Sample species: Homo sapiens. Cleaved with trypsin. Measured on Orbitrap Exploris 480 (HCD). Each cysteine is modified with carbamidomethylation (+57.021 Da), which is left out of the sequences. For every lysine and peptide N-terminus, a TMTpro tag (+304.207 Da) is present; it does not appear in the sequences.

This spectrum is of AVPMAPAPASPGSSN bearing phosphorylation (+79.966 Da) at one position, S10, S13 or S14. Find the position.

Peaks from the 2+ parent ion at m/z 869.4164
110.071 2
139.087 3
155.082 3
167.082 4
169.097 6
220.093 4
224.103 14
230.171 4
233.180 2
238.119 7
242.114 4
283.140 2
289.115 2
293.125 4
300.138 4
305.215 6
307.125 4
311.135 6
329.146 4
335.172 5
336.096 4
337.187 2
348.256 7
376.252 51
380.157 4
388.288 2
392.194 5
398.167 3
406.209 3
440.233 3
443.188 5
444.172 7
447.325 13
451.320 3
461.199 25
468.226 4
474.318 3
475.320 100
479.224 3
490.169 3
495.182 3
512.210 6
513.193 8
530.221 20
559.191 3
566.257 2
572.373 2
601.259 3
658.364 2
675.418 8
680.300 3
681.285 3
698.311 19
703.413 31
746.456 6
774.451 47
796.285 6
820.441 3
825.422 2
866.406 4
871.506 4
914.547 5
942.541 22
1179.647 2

Ion evidence (y3 at 307.125 and y5 at 461.199) fits S10, not S13. For y2 at 220.093, y3 at 307.125 and y5 at 461.199, S10 gives a match and placement on S14 gives none. The modification sits at S10, so the peptide is AVPMAPAPAS[Phospho]PGSSN.

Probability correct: 0.99
Annotated peaks: 155.08 int PG, 169.10 int AP, 220.09 y2, 224.10 int PGS-H2O, 242.11 int PGS, 289.12 y3-H2O, 300.14 int PMA, 305.22 tag ion, 307.13 y3, 329.15 int PGSS, 336.10 int PAS[Phospho], 337.19 int APAP, 348.26 a1, 376.25 b1, 443.19 y5-H2O, 444.17 y5-NH3, 447.33 a2, 461.20 y5, 468.23 int PMAPA, 475.32 b2, 490.17 int PAS[Phospho]PG, 530.22 y6-H3PO4, 572.37 b3, 601.26 y7-H3PO4, 675.42 a4, 698.31 y8-H3PO4, 703.41 b4, 746.46 a5, 774.45 b5, 796.29 y8, 866.41 y10-H3PO4, 871.51 b6, 914.55 a7, 942.54 b7, 1179.65 b10-H3PO4